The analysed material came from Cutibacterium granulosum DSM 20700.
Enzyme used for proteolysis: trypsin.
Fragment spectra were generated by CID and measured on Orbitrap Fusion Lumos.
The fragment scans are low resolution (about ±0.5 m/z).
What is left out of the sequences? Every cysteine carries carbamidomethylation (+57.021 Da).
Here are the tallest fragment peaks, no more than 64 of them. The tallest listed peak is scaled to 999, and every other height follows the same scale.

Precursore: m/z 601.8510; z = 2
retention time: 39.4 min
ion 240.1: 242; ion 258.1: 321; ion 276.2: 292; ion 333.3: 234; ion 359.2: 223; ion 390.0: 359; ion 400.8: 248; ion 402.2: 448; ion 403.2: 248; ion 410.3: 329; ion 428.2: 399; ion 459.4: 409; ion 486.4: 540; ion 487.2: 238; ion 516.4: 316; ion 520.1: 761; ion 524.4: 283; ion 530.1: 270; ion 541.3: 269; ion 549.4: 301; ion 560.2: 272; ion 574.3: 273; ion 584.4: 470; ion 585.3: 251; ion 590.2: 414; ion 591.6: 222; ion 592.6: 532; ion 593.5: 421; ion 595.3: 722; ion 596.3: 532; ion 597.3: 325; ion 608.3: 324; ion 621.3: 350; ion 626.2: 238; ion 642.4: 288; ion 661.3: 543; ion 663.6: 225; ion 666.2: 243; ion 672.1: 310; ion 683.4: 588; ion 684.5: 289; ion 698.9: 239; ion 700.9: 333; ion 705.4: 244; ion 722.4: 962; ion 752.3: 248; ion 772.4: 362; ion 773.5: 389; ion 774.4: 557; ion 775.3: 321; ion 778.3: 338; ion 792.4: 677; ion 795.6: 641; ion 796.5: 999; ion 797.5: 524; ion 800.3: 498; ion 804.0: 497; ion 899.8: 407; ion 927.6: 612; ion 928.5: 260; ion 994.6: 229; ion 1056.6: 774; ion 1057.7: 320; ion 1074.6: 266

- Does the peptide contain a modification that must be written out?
  No, nothing to report.

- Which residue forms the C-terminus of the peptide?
  K, that is, lysine.

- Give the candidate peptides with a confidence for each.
  RGVGLTVLMEK [secure]

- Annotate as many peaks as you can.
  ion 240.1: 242 n/a; ion 258.1: 321 n/a; ion 276.2: 292 y2; ion 333.3: 234 n/a; ion 359.2: 223 n/a; ion 390.0: 359 n/a; ion 400.8: 248 n/a; ion 402.2: 448 n/a; ion 403.2: 248 n/a; ion 410.3: 329 n/a; ion 428.2: 399 n/a; ion 459.4: 409 n/a; ion 486.4: 540 n/a; ion 487.2: 238 n/a; ion 516.4: 316 n/a; ion 520.1: 761 n/a; ion 524.4: 283 n/a; ion 530.1: 270 n/a; ion 541.3: 269 n/a; ion 549.4: 301 n/a; ion 560.2: 272 n/a; ion 574.3: 273 n/a; ion 584.4: 470 b6; ion 585.3: 251 n/a; ion 590.2: 414 n/a; ion 591.6: 222 n/a; ion 592.6: 532 prec-H2O²⁺; ion 593.5: 421 n/a; ion 595.3: 722 n/a; ion 596.3: 532 n/a; ion 597.3: 325 n/a; ion 608.3: 324 n/a; ion 621.3: 350 n/a; ion 626.2: 238 n/a; ion 642.4: 288 n/a; ion 661.3: 543 n/a; ion 663.6: 225 n/a; ion 666.2: 243 n/a; ion 672.1: 310 n/a; ion 683.4: 588 b7; ion 684.5: 289 b7 isotope; ion 698.9: 239 n/a; ion 700.9: 333 n/a; ion 705.4: 244 n/a; ion 722.4: 962 n/a; ion 752.3: 248 n/a; ion 772.4: 362 n/a; ion 773.5: 389 n/a; ion 774.4: 557 n/a; ion 775.3: 321 n/a; ion 778.3: 338 n/a; ion 792.4: 677 n/a; ion 795.6: 641 n/a; ion 796.5: 999 b8; ion 797.5: 524 b8 isotope; ion 800.3: 498 n/a; ion 804.0: 497 n/a; ion 899.8: 407 n/a; ion 927.6: 612 b9; ion 928.5: 260 b9 isotope; ion 994.6: 229 n/a; ion 1056.6: 774 b10; ion 1057.7: 320 b10 isotope; ion 1074.6: 266 n/a

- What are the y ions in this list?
  y2.

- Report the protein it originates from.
  Dihydroxyacetone kinase (H641_05798, U1FBH0), residues 150 to 160 (shared; other genes: 1).

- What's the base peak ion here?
  m/z 796.5: b8, the first 8 residues (RGVGLTVL), charge 1+.